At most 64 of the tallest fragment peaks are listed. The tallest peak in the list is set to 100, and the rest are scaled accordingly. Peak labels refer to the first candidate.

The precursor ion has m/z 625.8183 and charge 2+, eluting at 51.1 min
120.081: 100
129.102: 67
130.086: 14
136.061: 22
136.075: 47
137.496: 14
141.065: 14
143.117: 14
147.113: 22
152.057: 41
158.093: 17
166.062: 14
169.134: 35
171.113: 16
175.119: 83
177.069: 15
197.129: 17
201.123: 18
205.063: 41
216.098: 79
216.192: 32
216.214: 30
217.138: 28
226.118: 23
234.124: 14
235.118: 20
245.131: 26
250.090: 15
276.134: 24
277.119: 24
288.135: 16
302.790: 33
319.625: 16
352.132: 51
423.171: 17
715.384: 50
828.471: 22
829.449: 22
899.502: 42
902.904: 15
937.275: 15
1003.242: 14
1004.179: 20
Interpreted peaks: 175.119 y_1, 715.384 y_7, 828.471 y_8, 899.502 y_9, 205.063 b_2, 352.132 b_3, 423.171 b_4, 158.093 y_1-NH3, 141.065 b_2-CH4SO, 288.135 b_3-CH4SO, 177.069 a_2, 276.134 internal GFA, 120.081 F immonium
Rank 1: M[+15.9949]GFAIAQAAAQR 90%
Chemical formula: C53H87N17O16S
Share of listed intensity explained: 39%
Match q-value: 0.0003
Source protein: Coenzyme A biosynthesis bifunctional protein CoaBC (coaBC, B4F0W7)
Protein positions: 217-228
Species: Proteus mirabilis
Precursor neutral mass: 1249.622 Da
Residues the ladder does not order: M1-G2, A6-Q11

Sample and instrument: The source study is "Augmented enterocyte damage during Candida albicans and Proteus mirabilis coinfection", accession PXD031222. The study's record names Candida albicans and Proteus mirabilis HI4320. Experimental condition: strain: HI4320; medium: KBM cell culture medium; treatment: none (unconditioned medium); time: 5 h. The sample was digested using trypsin. Note that the instrument was Q Exactive HF.